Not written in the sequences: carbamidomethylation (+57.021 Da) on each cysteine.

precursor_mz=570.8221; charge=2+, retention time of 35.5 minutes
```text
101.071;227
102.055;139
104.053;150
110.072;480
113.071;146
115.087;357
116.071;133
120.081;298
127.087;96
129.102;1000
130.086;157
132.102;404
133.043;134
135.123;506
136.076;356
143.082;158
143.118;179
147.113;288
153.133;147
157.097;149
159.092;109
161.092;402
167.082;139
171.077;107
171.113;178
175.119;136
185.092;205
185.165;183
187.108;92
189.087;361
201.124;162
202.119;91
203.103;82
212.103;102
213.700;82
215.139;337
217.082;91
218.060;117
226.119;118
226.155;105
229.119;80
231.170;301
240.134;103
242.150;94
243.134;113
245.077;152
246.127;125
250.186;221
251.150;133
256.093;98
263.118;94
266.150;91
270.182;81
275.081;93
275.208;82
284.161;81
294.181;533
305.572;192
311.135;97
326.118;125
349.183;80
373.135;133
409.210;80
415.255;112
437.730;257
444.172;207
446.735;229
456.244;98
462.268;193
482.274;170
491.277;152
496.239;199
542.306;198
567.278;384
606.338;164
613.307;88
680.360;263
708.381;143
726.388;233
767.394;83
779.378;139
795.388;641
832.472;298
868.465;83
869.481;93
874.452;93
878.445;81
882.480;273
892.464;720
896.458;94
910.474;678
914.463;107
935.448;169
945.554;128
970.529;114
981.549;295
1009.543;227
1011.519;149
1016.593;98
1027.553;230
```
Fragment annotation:
132.102,y1
231.170,y2
415.255,y4
869.481,y8
970.529,y9
1027.553,y10
171.113,b2
542.306,b5
726.388,b7
910.474,b9
1009.543,b10
708.381,b7-H2O
892.464,b9-H2O
446.735,b9-H2O^2
143.118,a2
882.480,a9
981.549,a10
266.150,internal-PSV-H2O
284.161,internal-PSV
Proposed peptide: LGTNRPSPSVL
Confidence in the match: 0.99
Next best: none found
Modifications: none | Molecular formula: C49H85N15O16 | Monoisotopic mass: 1139.6299 Da | Precursor neutral mass: 1139.630 Da | Peptide ends: one end was not made by the enzyme

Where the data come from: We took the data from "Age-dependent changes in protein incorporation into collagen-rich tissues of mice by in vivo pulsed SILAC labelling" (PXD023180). Species: Mus musculus. Conditions of this sample: treatment: pulsed SILAC heavy lysine diet. Digestion was done with trypsin. The experiment used HCD for fragmentation.